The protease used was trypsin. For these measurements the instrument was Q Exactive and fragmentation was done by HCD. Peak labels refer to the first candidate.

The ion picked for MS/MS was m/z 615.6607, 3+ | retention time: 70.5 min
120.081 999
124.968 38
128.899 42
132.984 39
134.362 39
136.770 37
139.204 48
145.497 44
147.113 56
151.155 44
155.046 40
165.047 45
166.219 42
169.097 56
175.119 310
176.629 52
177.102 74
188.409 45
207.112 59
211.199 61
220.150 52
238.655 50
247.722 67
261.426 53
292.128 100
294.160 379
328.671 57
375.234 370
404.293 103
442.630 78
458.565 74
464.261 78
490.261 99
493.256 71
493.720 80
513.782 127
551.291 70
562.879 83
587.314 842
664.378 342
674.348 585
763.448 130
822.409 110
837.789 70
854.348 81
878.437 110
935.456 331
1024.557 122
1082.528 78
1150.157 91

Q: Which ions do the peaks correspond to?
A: y1 at 175.119 | y3 at 375.234 | y4 at 490.261 | y5 at 587.314 | y5^2 at 294.160 | y6 at 674.348 | y8 at 878.437 | y9 at 935.456 | y10 at 1082.528 | b5 at 464.261 | b6 at 551.291 | b7 at 664.378 | b8 at 763.448 | b11 at 1024.557 | y6-18^2 at 328.671 | internal-GFS at 292.128 | immonium F at 120.081

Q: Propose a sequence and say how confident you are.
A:
- VGAVHSIVFGGFSPDSLR [0.99]

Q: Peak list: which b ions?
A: b5, b6, b7, b8 and b11.

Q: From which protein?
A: Acetyl-coenzyme A synthetase (acsA, A0A2K8UFN0), residues 156 to 173.

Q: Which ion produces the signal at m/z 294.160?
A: The signal at m/z 294.160 corresponds to y5^2, namely the last 5 residues (PDSLR), charge 2+.